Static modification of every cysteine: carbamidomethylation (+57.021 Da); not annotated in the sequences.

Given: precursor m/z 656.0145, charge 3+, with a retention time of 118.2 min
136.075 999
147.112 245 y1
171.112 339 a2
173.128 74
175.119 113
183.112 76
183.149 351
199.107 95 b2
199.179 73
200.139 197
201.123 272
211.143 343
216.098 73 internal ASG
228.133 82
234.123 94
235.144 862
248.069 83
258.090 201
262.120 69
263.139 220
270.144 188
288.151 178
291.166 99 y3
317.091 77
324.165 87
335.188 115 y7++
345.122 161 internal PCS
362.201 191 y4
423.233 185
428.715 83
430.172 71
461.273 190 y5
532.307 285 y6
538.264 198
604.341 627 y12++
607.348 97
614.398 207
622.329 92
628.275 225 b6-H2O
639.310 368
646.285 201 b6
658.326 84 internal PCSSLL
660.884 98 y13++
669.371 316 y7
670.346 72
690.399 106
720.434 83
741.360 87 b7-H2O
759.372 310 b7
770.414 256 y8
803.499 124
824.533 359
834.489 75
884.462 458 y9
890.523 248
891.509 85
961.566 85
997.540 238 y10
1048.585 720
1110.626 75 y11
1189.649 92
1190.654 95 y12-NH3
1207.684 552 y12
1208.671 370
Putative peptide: TPCSSLLPLLNTHAVASGK - 90%
Modified residues: only the fixed ones
Formula: C85H144N24O27S
Monoisotopic mass: 1965.0353 Da
Bond coverage: 13 of 18
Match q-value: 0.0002
Species: Mus musculus
Precursor neutral mass: 1965.022 Da

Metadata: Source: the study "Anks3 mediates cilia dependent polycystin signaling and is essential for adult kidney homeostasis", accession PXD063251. The sample is from Mus musculus. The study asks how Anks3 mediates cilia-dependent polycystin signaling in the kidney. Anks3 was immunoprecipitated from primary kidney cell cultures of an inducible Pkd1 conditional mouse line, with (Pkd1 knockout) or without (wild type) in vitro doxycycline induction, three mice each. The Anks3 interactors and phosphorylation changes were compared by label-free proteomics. Conditions of this sample: strain: Pkd1 flox/flox; Pax8rtTA; TetOCre; material: primary kidney cell culture; extract: anti-Anks3 immunoprecipitate, 75 kDa gel band. Proteins were subjected to digestion with trypsin. Analysis was carried out on Q Exactive Plus.